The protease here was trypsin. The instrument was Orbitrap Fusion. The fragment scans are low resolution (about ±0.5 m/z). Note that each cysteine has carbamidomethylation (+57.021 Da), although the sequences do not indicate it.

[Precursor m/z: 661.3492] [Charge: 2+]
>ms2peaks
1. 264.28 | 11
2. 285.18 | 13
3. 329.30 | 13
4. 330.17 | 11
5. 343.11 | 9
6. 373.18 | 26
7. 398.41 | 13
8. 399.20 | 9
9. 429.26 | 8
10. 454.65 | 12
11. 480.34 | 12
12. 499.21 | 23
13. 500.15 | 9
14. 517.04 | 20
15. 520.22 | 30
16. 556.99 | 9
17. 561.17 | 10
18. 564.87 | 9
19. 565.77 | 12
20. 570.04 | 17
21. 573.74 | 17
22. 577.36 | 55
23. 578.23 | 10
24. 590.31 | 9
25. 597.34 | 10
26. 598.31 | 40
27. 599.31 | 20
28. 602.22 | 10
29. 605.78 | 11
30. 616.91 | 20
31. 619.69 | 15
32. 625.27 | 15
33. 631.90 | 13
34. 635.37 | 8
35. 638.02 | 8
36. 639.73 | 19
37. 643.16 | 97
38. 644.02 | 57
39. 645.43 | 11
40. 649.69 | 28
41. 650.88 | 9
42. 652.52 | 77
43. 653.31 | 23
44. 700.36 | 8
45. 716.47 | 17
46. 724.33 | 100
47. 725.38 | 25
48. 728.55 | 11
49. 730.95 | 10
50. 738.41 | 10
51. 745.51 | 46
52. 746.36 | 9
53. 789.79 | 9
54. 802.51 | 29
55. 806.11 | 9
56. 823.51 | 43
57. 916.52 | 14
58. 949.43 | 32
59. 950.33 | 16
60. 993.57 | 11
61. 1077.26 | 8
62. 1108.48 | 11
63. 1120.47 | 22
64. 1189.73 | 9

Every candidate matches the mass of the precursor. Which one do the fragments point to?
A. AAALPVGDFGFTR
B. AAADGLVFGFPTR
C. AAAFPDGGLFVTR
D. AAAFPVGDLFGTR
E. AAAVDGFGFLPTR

B.

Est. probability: 99%
Ions assigned: 373.18 [y3] | 499.21 [b6] | 500.15 [b6 iso1] | 520.22 [y4] | 577.36 [y5] | 578.23 [y5 iso1] | 590.31 [y11++] | 598.31 [b7] | 599.31 [b7 iso1] | 652.52 [parent-H2O++] | 724.33 [y6] | 725.38 [y6 iso1] | 745.51 [b8] | 746.36 [b8 iso1] | 802.51 [b9] | 823.51 [y7] | 949.43 [b10] | 950.33 [b10 iso1] | 993.57 [y9] | 1108.48 [y10]